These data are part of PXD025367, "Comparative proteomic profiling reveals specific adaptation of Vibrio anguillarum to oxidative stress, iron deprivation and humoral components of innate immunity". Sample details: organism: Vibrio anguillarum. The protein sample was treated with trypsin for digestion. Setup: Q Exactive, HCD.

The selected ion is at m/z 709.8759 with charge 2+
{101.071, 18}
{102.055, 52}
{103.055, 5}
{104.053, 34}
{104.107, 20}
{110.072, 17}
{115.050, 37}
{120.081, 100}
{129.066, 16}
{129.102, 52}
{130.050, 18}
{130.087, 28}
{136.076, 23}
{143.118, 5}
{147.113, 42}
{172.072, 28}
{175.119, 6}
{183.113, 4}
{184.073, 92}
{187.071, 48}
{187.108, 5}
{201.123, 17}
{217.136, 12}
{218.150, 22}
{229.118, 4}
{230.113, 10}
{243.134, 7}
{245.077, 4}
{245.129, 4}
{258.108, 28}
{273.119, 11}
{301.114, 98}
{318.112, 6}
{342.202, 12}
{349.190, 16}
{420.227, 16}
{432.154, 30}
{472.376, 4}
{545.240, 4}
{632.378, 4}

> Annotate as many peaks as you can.
imm E 102.06, imm M 104.05, b1 115.05, y1-H2O 129.10, y1-NH3 130.09, y1 147.11, b2 172.07, int GE 187.07, y2-NH3 201.12, y2 218.15, int EV 229.12, int LE 243.13, a3 273.12, b3 301.11, int GEM 318.11, int LEV 342.20, y3 349.19, y4 420.23, b4 432.15, b5 545.24, y6 632.38

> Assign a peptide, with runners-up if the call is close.
[Carbamyl]-AGEMLLEVLAMAK
Match confidence: 85%
Next best: another sequence or form (15%)

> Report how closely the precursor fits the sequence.
The calculated value is m/z 709.8727, and the resulting error is +4.5 ppm.

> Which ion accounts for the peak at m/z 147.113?
The peak at m/z 147.113 is assigned to y1, which represents the last residue (K), charge 1+.

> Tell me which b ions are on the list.
b1, b2, b3, b4 and b5.

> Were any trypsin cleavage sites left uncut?
Missed sites: 0.